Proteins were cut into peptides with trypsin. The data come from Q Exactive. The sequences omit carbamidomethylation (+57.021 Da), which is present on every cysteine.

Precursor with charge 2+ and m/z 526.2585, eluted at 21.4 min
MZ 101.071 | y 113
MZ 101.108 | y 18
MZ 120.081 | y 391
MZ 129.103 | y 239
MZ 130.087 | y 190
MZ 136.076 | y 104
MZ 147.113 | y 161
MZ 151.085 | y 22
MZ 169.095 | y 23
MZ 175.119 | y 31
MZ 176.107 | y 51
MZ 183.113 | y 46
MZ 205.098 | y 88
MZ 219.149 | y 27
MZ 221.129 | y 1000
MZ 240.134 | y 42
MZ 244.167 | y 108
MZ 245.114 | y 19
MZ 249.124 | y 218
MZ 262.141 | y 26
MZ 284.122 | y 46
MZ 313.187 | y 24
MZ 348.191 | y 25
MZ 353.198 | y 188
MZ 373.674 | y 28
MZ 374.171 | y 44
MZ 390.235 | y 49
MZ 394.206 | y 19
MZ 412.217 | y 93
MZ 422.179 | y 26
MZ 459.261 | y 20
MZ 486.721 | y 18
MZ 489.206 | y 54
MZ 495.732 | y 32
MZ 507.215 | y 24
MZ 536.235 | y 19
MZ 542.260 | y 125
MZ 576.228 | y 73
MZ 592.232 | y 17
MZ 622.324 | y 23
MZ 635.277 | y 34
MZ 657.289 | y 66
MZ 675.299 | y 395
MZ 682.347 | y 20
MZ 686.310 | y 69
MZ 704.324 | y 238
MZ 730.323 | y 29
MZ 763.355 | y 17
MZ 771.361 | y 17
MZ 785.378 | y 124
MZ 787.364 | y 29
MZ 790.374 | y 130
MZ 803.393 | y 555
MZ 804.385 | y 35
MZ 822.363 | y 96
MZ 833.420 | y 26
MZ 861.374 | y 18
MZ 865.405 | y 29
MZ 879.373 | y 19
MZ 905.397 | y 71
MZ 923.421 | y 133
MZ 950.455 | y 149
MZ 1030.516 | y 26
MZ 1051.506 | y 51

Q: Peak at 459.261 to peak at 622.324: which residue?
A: The gap is 163.063, which matches tyrosine (Y), residue mass 163.063.

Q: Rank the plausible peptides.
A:
1) LNDSYSQPK (confidence 95%)

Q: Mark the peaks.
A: 101.071 immonium Q, 101.108 immonium K, 129.103 y(1)-18, 130.087 y(1)-17, 136.076 immonium Y, 147.113 y(1), 221.129 y(4)-18(2+), 244.167 y(2), 459.261 y(4), 576.228 b(5)-17, 622.324 y(5), 905.397 b(8), 1051.506 parent

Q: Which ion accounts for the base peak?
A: What appears at m/z 221.129 is y(4)-18(2+), namely the last 4 residues (SQPK), charge 2+ after loss of water.

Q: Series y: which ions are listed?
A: y1, y2, y4 and y5.

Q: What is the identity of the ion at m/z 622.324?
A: Ion: y(5). m/z: 622.324. Corresponds to the last 5 residues (YSQPK), charge 1+.